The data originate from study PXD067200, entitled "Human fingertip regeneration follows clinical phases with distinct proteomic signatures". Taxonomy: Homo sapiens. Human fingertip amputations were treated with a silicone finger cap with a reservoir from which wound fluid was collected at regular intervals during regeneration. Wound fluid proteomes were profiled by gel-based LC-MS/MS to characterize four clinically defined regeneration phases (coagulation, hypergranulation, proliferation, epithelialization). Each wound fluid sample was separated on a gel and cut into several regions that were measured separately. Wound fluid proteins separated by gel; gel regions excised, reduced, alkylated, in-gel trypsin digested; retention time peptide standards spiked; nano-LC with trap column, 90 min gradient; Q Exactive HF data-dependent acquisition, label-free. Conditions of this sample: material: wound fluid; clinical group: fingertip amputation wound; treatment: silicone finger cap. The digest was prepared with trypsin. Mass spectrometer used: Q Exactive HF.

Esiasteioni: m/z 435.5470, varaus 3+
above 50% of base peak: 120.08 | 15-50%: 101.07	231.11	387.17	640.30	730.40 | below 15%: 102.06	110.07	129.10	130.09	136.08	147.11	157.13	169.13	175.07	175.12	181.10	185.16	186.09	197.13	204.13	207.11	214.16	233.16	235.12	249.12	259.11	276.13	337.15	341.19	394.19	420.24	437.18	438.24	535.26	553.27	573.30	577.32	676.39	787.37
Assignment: EFQLFSS(fo)PHGK (probable, 90%)
Calculated mass: 1303.6197 Da; Error: -0.4 ppm; Bond coverage: 7 of 10; Species: Homo sapiens; Precursor neutral mass: 1303.619 Da
Identified fragments: y(1)+ = 147.11; y(2)+ = 204.13; y(3)+ = 341.19; y(4)+ = 438.24; y(5)+ = 553.27; y(6)+ = 640.30; y(7)+ = 787.37; y(7)++ = 394.19; y(1)-H2O+ = 129.10; y(1)-NH3+ = 130.09; y(4)-H2O+ = 420.24; y(5)-H2O+ = 535.26; b(2)-H2O+ = 259.11; b(3)-H2O+ = 387.17; a(1)+ = 102.06; a(2)+ = 249.12; internal PH = 235.12; internal FQ = 276.13; internal SS(fo)PH = 437.18; immonium Q = 101.07; immonium H = 110.07; immonium F = 120.08